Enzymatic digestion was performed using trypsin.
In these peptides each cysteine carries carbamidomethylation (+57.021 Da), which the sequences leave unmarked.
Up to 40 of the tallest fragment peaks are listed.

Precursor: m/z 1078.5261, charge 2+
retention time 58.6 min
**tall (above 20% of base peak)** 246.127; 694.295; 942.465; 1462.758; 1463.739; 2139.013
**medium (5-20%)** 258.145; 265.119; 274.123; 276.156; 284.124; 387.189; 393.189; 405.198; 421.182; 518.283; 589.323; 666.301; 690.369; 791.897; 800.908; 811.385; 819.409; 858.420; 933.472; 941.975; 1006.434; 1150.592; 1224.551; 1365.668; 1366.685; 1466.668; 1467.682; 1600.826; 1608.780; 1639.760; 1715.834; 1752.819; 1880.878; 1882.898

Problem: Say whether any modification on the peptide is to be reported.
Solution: No modifications to list.

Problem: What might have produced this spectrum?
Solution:
#1 CLPADHPSQAFLETALEEK (99%)

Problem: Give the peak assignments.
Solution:
ion	m/z
a_2	246.127
y_2-H2O	258.145
b_2	274.123
y_2	276.156
PAD internal	284.124
y_3-H2O	387.189
y_3	405.198
PADH internal	421.182
y_4	518.283
y_5	589.323
a_6	666.301
y_6	690.369
b_6	694.295
y_14-NH3++	791.897
b_15-NH3++	811.385
y_7	819.409
y_17++	941.975
b_9	1006.434
y_10	1150.592
b_11	1224.551
y_12	1365.668
y_13	1462.758
b_13	1466.668
b_17	1880.878
y_17	1882.898

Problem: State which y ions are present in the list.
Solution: y2, y3, y4, y5, y6, y7, y10, y12, y13 and y17.